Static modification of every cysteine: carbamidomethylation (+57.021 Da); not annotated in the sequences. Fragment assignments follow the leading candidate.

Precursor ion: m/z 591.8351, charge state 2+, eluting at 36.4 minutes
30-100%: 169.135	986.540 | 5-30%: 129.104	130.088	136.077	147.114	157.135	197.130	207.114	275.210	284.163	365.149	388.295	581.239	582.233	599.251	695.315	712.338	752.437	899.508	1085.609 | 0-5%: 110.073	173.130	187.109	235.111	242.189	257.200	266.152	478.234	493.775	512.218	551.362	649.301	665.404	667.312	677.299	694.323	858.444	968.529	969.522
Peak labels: 129.104 (y1-H2O); 130.088 (y1-NH3); 136.077 (imm Y); 147.114 (y1); 169.135 (a2); 187.109 (int VS); 197.130 (b2); 207.114 (int SF-CO); 235.111 (int SF); 242.189 (int LK); 257.200 (y2-H2O); 266.152 (b3-H2O); 275.210 (y2); 284.163 (b3); 365.149 (int SNY); 388.295 (y3); 478.234 (int SNYL); 493.775 (y8++); 512.218 (int FSNY); 551.362 (y4); 665.404 (y5); 752.437 (y6); 899.508 (y7); 968.529 (y8-H2O); 969.522 (y8-NH3); 986.540 (y8); 1085.609 (y9)
Hits:
1. PVSFSNYLKK | 99%
Modified residues: none
Elemental formula: C56H87N13O15
Theoretical neutral mass: 1181.6445 Da
Precursor error: +9.5 ppm
Matched intensity: 84%
Backbone bonds with an ion: 9 of 9
Protein: Protein MEMO1 (MEMO1, Q9Y316)

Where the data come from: In terms of species, the sample is from Homo sapiens. Acquired with HCD fragmentation.